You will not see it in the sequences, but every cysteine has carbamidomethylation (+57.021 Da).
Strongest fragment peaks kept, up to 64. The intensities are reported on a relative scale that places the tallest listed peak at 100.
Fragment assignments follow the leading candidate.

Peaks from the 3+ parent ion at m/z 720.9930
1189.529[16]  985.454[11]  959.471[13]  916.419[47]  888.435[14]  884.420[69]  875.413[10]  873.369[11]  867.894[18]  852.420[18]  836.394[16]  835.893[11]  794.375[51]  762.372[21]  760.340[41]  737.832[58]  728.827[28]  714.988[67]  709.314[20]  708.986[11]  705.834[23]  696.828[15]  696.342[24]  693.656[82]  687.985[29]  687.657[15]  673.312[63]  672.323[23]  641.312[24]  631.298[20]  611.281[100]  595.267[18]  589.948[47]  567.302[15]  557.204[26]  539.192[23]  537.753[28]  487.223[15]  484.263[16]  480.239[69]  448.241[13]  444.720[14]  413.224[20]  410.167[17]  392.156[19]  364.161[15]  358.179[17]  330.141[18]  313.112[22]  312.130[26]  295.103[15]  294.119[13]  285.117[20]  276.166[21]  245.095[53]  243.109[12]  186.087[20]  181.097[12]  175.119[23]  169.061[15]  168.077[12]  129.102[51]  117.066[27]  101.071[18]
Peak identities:
  175.119 y1
  276.166 y2
  413.224 y3
  484.263 y4
  631.298 y5
  760.340 y6
  888.435 y7
  444.720 y7(2+)
  959.471 y8
  480.239 y8(2+)
  537.753 y9(2+)
  1189.529 y10
  595.267 y10(2+)
  673.312 y12(2+)
  737.832 y13(2+)
  794.375 y14(2+)
  867.894 y15(2+)
  916.419 y16(2+)
  186.087 b2
  243.109 b3
  330.141 b4
  873.369 b9
  567.302 y5-CH4SO
  696.342 y6-CH4SO
  448.241 y8-CH4SO(2+)
  641.312 y12-CH4SO(2+)
  705.834 y13-CH4SO(2+)
  728.827 y13-H2O(2+)
  762.372 y14-CH4SO(2+)
  835.893 y15-CH4SO(2+)
  884.420 y16-CH4SO(2+)
  168.077 b2-H2O
  169.061 b2-NH3
  312.130 b4-H2O
  313.112 b4-NH3
  410.167 b5-NH3
  557.204 b6-NH3
  101.071 a1
  714.988 precursor-H2O(3+)
  245.095 int PM[Oxidation]
  358.179 int PM[Oxidation]I
  487.223 int PM[Oxidation]IE
  836.394 y15-CH4SO(2+)+i
Rank 1: QGGSPM[Oxidation]IEGVDDAKEM[Oxidation]AHTR
Probability: 99%
PTMs: oxidation on M6 and oxidation on M16 | Chemical formula: C86H141N27O34S2 | Bond coverage: 18 of 19 | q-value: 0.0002 | Organism: Mus musculus | Neutral mass: 2159.957 Da

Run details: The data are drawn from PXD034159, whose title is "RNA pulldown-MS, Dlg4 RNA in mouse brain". The sample was obtained from Mus musculus. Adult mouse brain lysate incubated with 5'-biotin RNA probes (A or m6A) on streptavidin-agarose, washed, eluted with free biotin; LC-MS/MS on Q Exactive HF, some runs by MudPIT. Experimental condition: material: brain lysate; extract: RNA pulldown eluate (biotin elution). Proteolytic enzyme: trypsin. The experiment used Q Exactive HF as its mass spectrometer.